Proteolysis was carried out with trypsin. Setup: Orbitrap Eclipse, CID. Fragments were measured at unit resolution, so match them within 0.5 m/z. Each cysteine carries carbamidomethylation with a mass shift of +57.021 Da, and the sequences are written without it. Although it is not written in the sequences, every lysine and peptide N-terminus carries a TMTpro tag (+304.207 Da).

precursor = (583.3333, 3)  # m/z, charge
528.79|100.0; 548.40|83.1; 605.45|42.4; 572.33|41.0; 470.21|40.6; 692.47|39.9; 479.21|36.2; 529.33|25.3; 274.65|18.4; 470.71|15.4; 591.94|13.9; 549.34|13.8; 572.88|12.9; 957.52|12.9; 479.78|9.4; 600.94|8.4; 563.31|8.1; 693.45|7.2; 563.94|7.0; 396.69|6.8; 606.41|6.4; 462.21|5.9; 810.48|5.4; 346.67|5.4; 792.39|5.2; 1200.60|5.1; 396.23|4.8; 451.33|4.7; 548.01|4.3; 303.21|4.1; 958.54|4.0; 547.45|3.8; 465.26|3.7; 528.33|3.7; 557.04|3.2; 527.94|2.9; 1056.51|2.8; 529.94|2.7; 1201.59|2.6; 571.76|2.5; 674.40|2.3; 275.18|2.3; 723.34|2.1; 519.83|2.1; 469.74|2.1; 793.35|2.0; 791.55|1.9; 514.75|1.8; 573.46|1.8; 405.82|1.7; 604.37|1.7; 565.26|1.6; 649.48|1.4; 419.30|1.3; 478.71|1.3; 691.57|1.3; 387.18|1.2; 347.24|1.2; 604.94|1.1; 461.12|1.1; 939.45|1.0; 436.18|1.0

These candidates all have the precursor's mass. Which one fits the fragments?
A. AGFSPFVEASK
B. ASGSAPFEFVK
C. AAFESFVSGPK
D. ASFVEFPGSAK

AAFESFVSGPK, labeled C. Matched ions (b and y): 2 for A, 3 for B, 15 for C and 2 for D.

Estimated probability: 99%
Explained peaks: y1+ (451.33), y2+ (548.40), y2++ (274.65), y3+ (605.45), y3++ (303.21), y4+ (692.47), y5+ (791.55), y5++ (396.23), y6++ (469.74), b4+ (723.34), b5+ (810.48), b6+ (957.52), b6++ (479.21), b7+ (1056.51), b7++ (528.79), b8++ (572.33), b9+ (1200.60), b9++ (600.94), y4-H2O+ (674.40), b7-H2O++ (519.83), b8-H2O++ (563.31), b9-H2O++ (591.94), b6-H2O++ or b6-NH3++ (470.71), y2+ M+1 (549.34), y3+ M+1 (606.41), y4+ M+1 (693.45), b6+ M+1 (958.54), b9+ M+1 (1201.59)